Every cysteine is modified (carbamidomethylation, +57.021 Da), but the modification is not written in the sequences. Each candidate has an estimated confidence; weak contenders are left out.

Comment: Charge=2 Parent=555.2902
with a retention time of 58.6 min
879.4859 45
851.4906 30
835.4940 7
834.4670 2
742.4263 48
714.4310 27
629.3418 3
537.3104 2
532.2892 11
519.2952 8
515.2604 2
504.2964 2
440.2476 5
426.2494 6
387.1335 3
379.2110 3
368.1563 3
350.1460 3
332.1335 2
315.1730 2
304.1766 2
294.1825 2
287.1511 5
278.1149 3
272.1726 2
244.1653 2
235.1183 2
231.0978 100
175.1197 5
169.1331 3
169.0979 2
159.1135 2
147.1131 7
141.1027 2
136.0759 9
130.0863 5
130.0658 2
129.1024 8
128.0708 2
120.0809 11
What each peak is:
- 231.0978: y2+ +PD
- 368.1563: y3+ +H
- 304.1766: b2+ +FR
- 532.2892: b4+ +VE
- 629.3418: b5+ +P
- 315.1730: b5++
- 742.4263: b6+ +L
- 879.4859: b7+ +H
- 440.2476: b7++
- 350.1460: y3-H2O+
- 287.1511: b2-NH3+
- 515.2604: b4-NH3+
- 504.2964: a4+
- 714.4310: a6+
- 851.4906: a7+
- 235.1183: int. HP
- 120.0809: immonium F
Top candidate: FRVEPLHPD (prob. 0.98)
Mods: none | Chemical formula: C51H76N14O14 | Calculated mass: 1108.5665 Da | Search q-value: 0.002 | Specificity: one end was not made by the enzyme | Order not shown by the fragments: F1-R2, V3-E4, P8-D9

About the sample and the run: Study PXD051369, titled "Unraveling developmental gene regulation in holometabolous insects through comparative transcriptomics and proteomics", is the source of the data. Taxonomy: Bombyx mori. Sample details: material: whole animal; time: egg, freshly laid (white); stage: egg. Digestion protease: trypsin. The instrument was Orbitrap Exploris 480, and the fragmentation method was HCD.